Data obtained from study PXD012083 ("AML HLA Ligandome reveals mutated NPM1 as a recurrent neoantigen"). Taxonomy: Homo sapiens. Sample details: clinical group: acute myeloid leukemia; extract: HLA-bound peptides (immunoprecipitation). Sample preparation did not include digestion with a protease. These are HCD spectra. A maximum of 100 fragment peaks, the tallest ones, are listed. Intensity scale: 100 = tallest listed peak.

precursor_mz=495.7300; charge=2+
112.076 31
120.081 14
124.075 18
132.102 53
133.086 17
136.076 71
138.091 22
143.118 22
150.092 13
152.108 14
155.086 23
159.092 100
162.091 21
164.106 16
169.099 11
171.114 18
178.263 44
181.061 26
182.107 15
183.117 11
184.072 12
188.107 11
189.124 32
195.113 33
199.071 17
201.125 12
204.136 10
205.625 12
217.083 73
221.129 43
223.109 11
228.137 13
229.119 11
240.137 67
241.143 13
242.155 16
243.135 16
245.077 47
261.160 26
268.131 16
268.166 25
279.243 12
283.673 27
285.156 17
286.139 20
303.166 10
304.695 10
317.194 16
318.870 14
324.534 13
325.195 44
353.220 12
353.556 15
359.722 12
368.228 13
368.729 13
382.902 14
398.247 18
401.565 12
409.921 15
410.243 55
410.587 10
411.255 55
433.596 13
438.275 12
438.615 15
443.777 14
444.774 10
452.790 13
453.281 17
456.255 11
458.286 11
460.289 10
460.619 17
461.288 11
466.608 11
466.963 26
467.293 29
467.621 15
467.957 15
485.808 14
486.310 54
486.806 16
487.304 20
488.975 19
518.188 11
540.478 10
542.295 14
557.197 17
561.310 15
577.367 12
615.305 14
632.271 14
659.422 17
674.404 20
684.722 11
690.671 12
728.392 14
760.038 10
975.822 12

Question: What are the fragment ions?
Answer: 132.102 y_1, 189.124 y_2, 303.166 y_3, 245.077 b_2, 518.188 b_4, 171.114 y_2-H2O, 285.156 y_3-H2O, 286.139 y_3-NH3, 542.295 y_6-H2O, 557.197 b_5-H2O, 217.083 a_2, 159.092 W immonium

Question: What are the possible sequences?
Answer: DEWSGLNGL, confident

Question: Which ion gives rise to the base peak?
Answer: At m/z 159.092 the ion is W immonium, which denotes the immonium ion of tryptophan.

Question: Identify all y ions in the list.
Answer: y1, y2 and y3.